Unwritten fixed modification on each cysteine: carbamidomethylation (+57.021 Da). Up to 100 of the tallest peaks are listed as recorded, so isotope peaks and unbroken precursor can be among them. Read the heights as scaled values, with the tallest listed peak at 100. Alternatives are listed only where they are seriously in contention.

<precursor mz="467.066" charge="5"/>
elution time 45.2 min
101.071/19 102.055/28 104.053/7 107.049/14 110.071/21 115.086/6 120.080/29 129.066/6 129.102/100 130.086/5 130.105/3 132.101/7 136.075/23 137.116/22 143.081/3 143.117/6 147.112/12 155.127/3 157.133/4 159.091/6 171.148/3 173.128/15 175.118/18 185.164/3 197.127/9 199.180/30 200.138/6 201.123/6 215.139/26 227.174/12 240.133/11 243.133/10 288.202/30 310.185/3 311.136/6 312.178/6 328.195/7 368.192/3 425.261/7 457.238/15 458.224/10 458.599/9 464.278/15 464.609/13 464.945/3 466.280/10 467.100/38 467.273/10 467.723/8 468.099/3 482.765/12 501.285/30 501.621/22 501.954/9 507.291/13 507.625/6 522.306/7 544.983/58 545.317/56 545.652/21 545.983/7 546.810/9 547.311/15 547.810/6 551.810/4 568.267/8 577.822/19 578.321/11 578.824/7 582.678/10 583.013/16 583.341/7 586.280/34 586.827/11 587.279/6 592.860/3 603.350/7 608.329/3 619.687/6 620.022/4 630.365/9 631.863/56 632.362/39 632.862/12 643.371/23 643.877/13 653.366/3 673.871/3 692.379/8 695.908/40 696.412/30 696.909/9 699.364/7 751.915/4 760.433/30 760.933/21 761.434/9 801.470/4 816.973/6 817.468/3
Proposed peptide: GAKAEEILEKGLKVREYELR
Assignment confidence: 99%
Modified residues: none
Molecular formula: C103H175N29O32
Calculated monoisotopic mass: 2330.2958 Da
Bonds covered: 14 of 19
From protein: Large ribosomal subunit protein uL5 (RPL11, P62913)
Taxon: Homo sapiens
Precursor neutral mass: 2330.294 Da
Labelled peaks:
544.983	y13+++
631.863	y10++
545.317	y13+++ 13C
695.908	y11++
632.362	y10++ 13C
586.280	b6
288.202	y2
760.433	y12++
199.180	internal IL-CO
696.412	y11++ 13C
120.080	b3-H2O++
102.055	imm. E
215.139	internal EI-CO
136.075	imm. Y
545.652	y13+++ 13C2
760.933	y12++ 13C
101.071	a2
175.118	y1
583.013	y14+++ 13C
464.278	y11+++
457.238	b5
507.291	y12+++
464.609	y11+++ 13C
482.765	y7++
632.862	y10++ 13C2
227.174	internal IL
240.133	b3-NH3
458.224	internal KAEE
243.133	internal EI
582.678	y14+++
546.810	y8++
761.434	y12++ 13C2
696.909	y11++ 13C2
692.379	y17+++
568.267	b6-H2O
328.195	b4
603.350	y9++
545.983	y13+++ 13C3
699.364	b7
129.066	b2
816.973	y13++
587.279	b6 13C
200.138	internal AK
507.625	y12+++ 13C
751.915	y12-NH3++
817.468	y13++ 13C
464.945	y11+++ 13C2
310.185	b4-H2O

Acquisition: The sample material stems from Homo sapiens. Sample details: material: cell lysate; method: SILAC, Q Exactive; silac pair: MCF-10A vs MCF-7. The peptides come from proteins digested with trypsin. Ions fragmented via HCD.